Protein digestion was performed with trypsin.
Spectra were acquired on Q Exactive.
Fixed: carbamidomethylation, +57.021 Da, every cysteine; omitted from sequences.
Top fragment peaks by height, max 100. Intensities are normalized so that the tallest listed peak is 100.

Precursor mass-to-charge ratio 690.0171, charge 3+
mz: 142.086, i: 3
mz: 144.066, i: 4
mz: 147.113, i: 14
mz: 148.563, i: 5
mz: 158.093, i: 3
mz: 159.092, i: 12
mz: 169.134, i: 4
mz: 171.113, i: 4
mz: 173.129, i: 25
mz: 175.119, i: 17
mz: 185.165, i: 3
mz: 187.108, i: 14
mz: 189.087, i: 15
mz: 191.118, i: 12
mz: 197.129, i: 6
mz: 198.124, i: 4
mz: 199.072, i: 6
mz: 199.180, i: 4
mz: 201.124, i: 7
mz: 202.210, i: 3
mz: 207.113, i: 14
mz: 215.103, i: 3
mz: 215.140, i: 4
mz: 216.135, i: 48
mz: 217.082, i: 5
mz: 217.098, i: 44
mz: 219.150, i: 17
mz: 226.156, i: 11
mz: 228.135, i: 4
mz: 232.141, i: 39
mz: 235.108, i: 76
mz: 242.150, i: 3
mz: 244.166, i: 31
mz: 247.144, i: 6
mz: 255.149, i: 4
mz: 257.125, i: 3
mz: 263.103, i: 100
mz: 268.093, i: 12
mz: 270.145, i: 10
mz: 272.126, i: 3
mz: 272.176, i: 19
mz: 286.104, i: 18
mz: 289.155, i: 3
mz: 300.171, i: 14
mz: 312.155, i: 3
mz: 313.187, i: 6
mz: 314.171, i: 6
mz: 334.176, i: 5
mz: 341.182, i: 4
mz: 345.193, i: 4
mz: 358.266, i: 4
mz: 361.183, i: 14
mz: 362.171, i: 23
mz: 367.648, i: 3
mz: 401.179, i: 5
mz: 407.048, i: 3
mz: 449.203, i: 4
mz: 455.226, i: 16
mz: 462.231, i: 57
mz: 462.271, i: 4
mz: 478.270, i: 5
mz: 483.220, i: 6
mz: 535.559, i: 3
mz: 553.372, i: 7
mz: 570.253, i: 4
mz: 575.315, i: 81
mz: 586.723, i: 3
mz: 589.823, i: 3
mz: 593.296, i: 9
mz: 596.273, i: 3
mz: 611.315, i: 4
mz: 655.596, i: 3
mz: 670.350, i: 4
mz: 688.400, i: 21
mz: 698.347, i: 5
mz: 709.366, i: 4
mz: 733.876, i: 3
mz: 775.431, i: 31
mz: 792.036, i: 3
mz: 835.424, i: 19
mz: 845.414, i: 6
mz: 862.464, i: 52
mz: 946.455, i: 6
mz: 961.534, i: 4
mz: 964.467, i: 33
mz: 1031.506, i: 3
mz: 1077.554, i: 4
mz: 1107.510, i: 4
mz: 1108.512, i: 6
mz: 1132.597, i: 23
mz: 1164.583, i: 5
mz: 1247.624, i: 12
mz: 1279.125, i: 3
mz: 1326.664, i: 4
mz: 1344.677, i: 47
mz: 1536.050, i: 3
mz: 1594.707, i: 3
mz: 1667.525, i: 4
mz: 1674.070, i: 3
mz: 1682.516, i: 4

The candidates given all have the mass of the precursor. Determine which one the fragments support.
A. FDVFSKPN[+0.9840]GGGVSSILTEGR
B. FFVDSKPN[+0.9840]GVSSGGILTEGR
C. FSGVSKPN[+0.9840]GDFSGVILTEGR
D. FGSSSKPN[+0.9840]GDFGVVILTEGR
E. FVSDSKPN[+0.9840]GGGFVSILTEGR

The answer is FDVFSKPN[+0.9840]GGGVSSILTEGR, option A. Ion matches (b and y): 16 for A, 10 for B, 7 for C, 6 for D and 10 for E.

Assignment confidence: 99%
Ion assignments: 158.09 y1-NH3; 173.13 SI-CO internal; 175.12 y1; 187.11 VS internal; 197.13 LT-H2O internal; 198.12 SK-H2O internal; 201.12 SI internal; 215.10 DV internal; 215.14 LT internal; 216.14 SK internal; 219.15 VF-CO internal; 226.16 KP internal; 232.14 y2; 235.11 a2; 247.14 VF internal; 263.10 b2; 313.19 SKP internal; 334.18 a3; 341.18 KPN[+0.9840] internal; 361.18 y3; 362.17 b3; 449.20 DVFS internal; 462.23 y4; 462.27 VFSK internal; 483.22 PN[+0.9840]GGGV internal; 575.32 y5; 596.27 b5; 688.40 y6; 775.43 y7; 862.46 y8; 961.53 y9; 1107.51 b11; 1132.60 y12; 1247.62 y13; 1326.66 y14-H2O; 1344.68 y14